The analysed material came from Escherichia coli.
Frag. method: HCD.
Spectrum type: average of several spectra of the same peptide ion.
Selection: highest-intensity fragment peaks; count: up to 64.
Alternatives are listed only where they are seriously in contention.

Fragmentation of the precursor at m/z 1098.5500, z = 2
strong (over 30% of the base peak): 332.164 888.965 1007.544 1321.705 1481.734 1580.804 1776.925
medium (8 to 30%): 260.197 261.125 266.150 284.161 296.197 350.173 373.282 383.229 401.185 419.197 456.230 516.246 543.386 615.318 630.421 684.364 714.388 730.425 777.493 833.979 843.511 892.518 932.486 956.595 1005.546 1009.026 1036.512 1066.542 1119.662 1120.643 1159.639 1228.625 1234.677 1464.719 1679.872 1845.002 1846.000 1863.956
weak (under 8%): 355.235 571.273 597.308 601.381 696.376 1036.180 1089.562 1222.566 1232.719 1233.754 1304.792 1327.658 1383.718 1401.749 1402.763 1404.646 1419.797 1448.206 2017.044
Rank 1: SMISPVVC[Carbamidomethyl]SN[Deamidated]IDDFSGLIIK (high, 99%)
Modifications: carbamidomethylation on C8 and deamidation on N10
Monoisotopic mass: 2195.0854 Da
Matched intensity: 31%
Bonds covered: 12 of 19
Source protein: PTS system N-acetylglucosamine-specific EIICBA component (nagE, P09323)
Position in protein: 612-631
Taxon: Escherichia coli
Peak assignments: 260.197 y2 | 373.282 y3 | 543.386 y5 | 630.421 y6 | 777.493 y7 | 892.518 y8 | 1007.544 y9 | 332.164 b3 | 419.197 b4 | 516.246 b5 | 615.318 b6 | 714.388 b7 | 1464.719 y13-18 | 401.185 b4-18 | 597.308 b6-18 | 696.376 b7-18 | 266.150 internal SPV-18 | 284.161 internal SPV | 296.197 internal PVV | 383.229 internal SPVV | 456.230 internal PVVC[Carbamidomethyl]